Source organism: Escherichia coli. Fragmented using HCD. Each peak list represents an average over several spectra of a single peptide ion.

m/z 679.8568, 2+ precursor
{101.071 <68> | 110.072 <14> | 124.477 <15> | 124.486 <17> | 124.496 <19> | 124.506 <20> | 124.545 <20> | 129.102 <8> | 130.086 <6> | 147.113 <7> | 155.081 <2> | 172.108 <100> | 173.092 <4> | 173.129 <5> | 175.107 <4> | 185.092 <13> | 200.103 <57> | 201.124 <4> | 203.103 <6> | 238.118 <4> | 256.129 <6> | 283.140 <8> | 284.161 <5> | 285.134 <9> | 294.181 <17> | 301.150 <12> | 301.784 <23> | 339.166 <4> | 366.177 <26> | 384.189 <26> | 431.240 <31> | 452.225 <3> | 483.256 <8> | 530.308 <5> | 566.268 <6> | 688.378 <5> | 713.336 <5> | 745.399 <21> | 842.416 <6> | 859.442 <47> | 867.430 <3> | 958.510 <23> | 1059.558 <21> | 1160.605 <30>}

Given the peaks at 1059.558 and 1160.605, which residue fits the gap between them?
The residue mass of threonine (T) is 101.048, which matches the gap of 101.047.

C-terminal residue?
Lysine (K).

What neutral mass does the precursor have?
1357.699 Da, i.e. (m/z − 1.00728) × 2.

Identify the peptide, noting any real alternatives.
TPTTVNGGTVHFK (0.99)

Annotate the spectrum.
859.442 [y_8] | 431.240 [y_3] | 1160.605 [y_11] | 958.510 [y_9] | 1059.558 [y_10] | 745.399 [y_7] | 294.181 [y_2] | 110.072 [imm. H] | 129.102 [y_1-H2O] | 147.113 [y_1] | 842.416 [y_8-NH3] | 130.086 [y_1-NH3] | 688.378 [y_6] | 530.308 [y_4]